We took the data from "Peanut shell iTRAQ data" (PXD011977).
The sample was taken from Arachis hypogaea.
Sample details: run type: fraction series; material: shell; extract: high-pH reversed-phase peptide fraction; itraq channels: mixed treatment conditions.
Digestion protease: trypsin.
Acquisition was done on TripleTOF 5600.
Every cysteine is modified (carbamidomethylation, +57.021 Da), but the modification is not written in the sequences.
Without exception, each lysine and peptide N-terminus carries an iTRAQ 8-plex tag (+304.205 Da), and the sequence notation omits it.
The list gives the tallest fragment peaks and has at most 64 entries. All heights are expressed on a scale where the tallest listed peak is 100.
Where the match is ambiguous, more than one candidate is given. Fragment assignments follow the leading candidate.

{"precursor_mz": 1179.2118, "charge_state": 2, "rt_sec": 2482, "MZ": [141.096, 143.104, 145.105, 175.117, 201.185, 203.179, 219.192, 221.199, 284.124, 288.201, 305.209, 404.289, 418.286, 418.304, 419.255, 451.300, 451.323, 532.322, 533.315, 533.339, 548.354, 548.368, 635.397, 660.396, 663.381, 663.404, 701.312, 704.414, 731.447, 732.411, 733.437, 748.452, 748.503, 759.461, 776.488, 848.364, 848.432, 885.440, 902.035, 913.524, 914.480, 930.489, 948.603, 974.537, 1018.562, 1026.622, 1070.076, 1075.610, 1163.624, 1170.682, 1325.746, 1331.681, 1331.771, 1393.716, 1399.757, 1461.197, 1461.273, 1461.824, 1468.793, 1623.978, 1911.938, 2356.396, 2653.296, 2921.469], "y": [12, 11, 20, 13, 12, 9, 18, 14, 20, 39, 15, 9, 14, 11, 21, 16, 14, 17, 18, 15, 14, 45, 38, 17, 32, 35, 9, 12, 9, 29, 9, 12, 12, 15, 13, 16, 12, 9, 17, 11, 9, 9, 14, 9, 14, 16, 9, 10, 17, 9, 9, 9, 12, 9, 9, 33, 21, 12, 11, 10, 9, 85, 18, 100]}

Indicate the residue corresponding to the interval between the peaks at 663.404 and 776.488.
Spacing 113.084 -> leucine or isoleucine (L/I), residue mass 113.084.

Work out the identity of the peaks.
y1 +K at 451.323 | y3 +PD at 663.404 | y4 +I at 776.488 | y6 +HI at 1026.622 | b1 +L at 418.304 | b2 +D at 533.315 | b4 +AQ at 732.411 | b9 at 1331.771 | b10 +H at 1468.793 | y4-17 at 759.461 | prec-17(2+) at 1170.682

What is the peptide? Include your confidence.
- LDAQPELFIHIIPDK (confidence 95%)
- LDAQPELFIHIIDPK (confidence 5%)
The order of two neighbouring residues is in doubt.

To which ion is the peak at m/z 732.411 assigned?
The ion at m/z 732.411 is b4, corresponding to the first 4 residues (LDAQ), charge 1+.

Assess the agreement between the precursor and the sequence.
The theoretical value, m/z 1179.1881, yields a relative error of +20.1 ppm.